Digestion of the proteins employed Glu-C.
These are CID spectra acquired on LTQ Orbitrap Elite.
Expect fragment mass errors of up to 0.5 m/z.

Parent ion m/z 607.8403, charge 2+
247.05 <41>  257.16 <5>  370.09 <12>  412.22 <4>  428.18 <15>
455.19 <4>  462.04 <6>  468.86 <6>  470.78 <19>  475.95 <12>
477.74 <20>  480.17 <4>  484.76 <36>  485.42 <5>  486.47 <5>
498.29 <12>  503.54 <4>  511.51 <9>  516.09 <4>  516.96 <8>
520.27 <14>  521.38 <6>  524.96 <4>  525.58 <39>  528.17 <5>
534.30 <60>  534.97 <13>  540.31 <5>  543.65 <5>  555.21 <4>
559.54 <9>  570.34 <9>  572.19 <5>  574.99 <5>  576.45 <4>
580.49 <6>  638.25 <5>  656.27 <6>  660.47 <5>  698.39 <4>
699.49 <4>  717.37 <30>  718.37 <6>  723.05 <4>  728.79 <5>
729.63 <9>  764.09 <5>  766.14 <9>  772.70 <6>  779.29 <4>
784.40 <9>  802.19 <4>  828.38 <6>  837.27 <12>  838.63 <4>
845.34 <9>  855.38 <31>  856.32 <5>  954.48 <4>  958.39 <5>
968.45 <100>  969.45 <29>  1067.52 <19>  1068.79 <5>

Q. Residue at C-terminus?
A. E = glutamate.

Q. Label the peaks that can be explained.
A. y2 = 247.05 | y7 = 717.37 | y8 = 845.34 | y9 = 958.39 | b3 = 257.16 | b4 = 370.09 | b5 = 498.29 | b6 = 555.21 | b7 = 656.27 | b8 = 784.40 | b9 = 855.38 | b9 2+ = 428.18 | b10 = 968.45 | b10 2+ = 484.76 | b11 = 1067.52 | b11 2+ = 534.30 | y8-NH3 = 828.38 | y9-H2O 2+ = 470.78 | y11-H2O 2+ = 570.34 | b5-H2O = 480.17 | b7-H2O = 638.25 | y7 isotope = 718.37 | b9 isotope = 856.32 | b10 isotope = 969.45

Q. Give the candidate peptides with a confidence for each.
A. GAQLQGTKAIVE
Confidence: 99%
Alternative assignments: nothing close

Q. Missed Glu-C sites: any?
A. No, none.

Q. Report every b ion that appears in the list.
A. b3, b4, b5, b6, b7, b8, b9, b10 and b11.